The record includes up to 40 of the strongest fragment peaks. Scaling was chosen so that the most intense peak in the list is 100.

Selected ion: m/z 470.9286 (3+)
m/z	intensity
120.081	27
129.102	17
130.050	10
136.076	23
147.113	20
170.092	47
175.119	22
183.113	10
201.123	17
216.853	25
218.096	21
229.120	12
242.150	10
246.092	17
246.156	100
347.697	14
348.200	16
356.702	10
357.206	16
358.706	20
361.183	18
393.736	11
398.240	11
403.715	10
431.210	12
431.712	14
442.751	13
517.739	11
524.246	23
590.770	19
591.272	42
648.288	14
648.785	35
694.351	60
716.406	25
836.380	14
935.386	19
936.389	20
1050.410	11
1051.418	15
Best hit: AGLVDAPAPSAASRK
Assignment confidence: more likely than not, 75%
Competing matches: another sequence or form, less likely, 25%
Fragment matches:
m/z 129.102: y1-H2O
m/z 147.113: y1
m/z 242.150: b3
m/z 358.706: y7++
m/z 442.751: y9++
m/z 716.406: y7

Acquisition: Source species: Mus musculus. Conditions of this sample: strain: C57BL/10J; extract: SDS lysate, MED FASP LysC and trypsin digest. The peptides come from proteins digested with trypsin. Instrument: Q Exactive HF, HCD.